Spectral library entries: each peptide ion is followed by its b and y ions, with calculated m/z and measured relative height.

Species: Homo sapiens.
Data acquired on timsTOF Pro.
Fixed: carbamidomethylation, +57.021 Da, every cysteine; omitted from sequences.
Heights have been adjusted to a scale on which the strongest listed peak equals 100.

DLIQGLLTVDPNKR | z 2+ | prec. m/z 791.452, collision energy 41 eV
728.405,100 <y6>
342.202,97 <b3>
629.337,87 <y5>
640.366,78 <b6>
829.453,69 <y7>
527.282,62 <b5>
1112.642,57 <y10>
1240.701,47 <y11>
470.261,37 <b4>
942.537,28 <y8>
1055.621,27 <y9>
514.310,22 <y4>

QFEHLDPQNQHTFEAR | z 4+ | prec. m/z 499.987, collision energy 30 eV
623.315,100 <y5>
565.771,53 <y9++>
522.267,38 <y4>
614.297,33 <y10++>
380.690,31 <y6++>
760.374,29 <y6>
728.352,28 <y12++>
501.741,27 <y8++>
246.156,24 <y2>
1002.475,24 <y8>
542.236,24 <b4>
1130.534,22 <y9>
619.283,22 <b10++>
738.337,22 <b12++>
312.161,21 <y5++>
375.199,20 <y3>
328.164,19 <b5++>
888.432,17 <y7>
1227.587,17 <y10>
867.400,15 <b7>
770.347,3 <b6>
555.254,3 <b9++>
995.458,3 <b8>

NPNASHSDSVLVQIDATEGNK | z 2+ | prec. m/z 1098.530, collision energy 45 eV
548.267,100 <y5>
847.416,75 <y8>
619.305,70 <y6>
1074.543,63 <y10>
1221.586,62 <b12>
1349.644,60 <b13>
318.177,47 <y3>
1187.627,44 <y11>
823.333,41 <b8>
975.474,40 <y9>
621.274,27 <b6>
1122.517,27 <b11>
734.332,27 <y7>
1009.433,14 <b10>
1373.727,7 <y13>

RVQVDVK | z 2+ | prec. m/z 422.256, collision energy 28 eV
598.331,100 <b5>
483.304,42 <b4>
697.399,40 <b6>
361.208,40 <y3>
246.181,32 <y2>
384.235,23 <b3>

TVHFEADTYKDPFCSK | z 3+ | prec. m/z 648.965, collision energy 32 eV
573.268,100 <y9++>
666.300,100 <y11++>
485.251,93 <b4>
638.297,87 <y5>
800.357,87 <b7>
804.356,80 <y13++>
394.175,77 <y3>
730.822,75 <y12++>
614.293,68 <b5>
872.885,66 <y14++>
441.213,65 <y7++>
901.405,58 <b8>
338.182,57 <b3>
1607.705,56 <y13>
899.891,55 <b15++>
541.244,53 <y4>
685.330,51 <b6>
654.299,50 <b11++>
753.324,47 <y6>
881.419,46 <y7>
702.825,44 <b12++>
1260.557,28 <y10>

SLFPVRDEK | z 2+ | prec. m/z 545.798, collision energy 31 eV
743.405,100 <y6>
201.123,74 <b2>
815.441,72 <b7>
544.313,71 <b5>
890.473,57 <y7>
646.352,47 <y5>
547.283,44 <y4>
944.484,36 <b8>

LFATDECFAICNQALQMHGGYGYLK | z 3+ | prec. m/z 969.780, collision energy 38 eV
1324.091,100 <y23++>
870.403,79 <y15++>
926.945,78 <y16++>
1116.013,75 <y19++>
962.464,73 <y17++>
513.247,64 <y9++>
677.314,64 <b6>
1025.487,56 <y9>
1132.998,51 <b20++>
894.447,48 <y8>
1153.546,48 <y10>
1288.572,48 <y22++>
1397.625,48 <y24++>
332.197,46 <b3>
700.366,46 <y6>
1324.572,46 <b23++>
1266.630,43 <y11>
757.388,41 <y7>
837.345,39 <b7>
1180.535,39 <y20++>
433.245,35 <b4>
1035.998,29 <y18++>
1238.048,29 <y21++>
548.271,23 <b5>
984.413,7 <b8>
1055.450,6 <b9>

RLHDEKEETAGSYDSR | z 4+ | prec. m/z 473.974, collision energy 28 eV
627.273,100 <y5>
684.295,84 <y6>
262.151,83 <y2>
519.254,81 <b8++>
454.733,72 <b7++>
522.278,71 <b4>
605.297,55 <b10++>
755.332,51 <y7>
377.178,50 <y3>
908.458,48 <b7>
540.241,46 <y4>
686.305,38 <y12++>
779.416,34 <b6>
651.321,33 <b5>
407.251,31 <b3>

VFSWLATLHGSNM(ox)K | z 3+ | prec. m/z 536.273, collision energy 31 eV
247.144,100 <b2>
754.372,84 <y13++>
680.838,66 <y12++>
452.221,61 <y8++>
657.336,53 <b12++>
408.191,52 <y3>
487.740,52 <y9++>
689.304,51 <y6>
903.435,51 <y8>
334.176,41 <b3>
552.245,37 <y5>
1087.556,37 <y10>
974.472,35 <y9>
544.282,34 <y10++>
802.388,32 <y7>

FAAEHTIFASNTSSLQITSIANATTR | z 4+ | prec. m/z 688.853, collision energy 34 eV
657.299,100 <b6>
448.251,78 <y4>
633.331,57 <y6>
1047.579,56 <y10>
934.495,55 <y9>
833.448,47 <y8>
853.413,43 <b16++>
770.383,42 <b7>
1075.521,40 <b10>
377.214,35 <y3>
746.416,33 <y7>
917.452,33 <b8>
918.477,30 <y18++>
1048.553,26 <y20++>
556.251,25 <b5>
645.809,12 <b12++>
988.489,11 <b9>
1175.638,6 <y11>
562.294,5 <y5>

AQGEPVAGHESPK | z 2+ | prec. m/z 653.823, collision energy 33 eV
1107.543,100 <y11>
976.448,92 <b10>
257.124,88 <b3>
725.358,83 <y7>
386.167,75 <b4>
921.479,54 <y9>
1050.521,50 <y10>
654.321,46 <y6>
331.198,36 <y3>
597.299,17 <y5>

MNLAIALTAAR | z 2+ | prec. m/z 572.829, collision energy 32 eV
602.362,100 <y6>
715.446,59 <y7>
786.483,51 <y8>
359.175,42 <b3>
531.325,37 <y5>
899.567,33 <y9>
418.241,25 <y4>
430.212,14 <b4>

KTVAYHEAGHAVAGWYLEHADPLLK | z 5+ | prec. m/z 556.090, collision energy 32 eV
656.398,100 <y6>
756.896,100 <y13++>
518.295,93 <y9++>
547.773,89 <b10++>
632.825,83 <b12++>
583.291,78 <b11++>
585.361,68 <y5>
1198.647,66 <y10>
479.243,60 <b9++>
922.499,58 <y8>
563.319,54 <b5>
470.334,52 <y4>
668.344,50 <b13++>
696.855,49 <b14++>
793.457,45 <y7>
1035.583,36 <y9>
900.457,32 <b8>
1392.702,24 <b14>
957.479,23 <b9>
829.420,7 <b7>

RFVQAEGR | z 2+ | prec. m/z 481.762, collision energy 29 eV
731.383,100 <b6>
806.416,94 <y7>
788.405,91 <b7>
602.341,87 <b5>
432.220,83 <y4>
531.304,66 <b4>
560.279,63 <y5>
403.245,62 <b3>
659.347,48 <y6>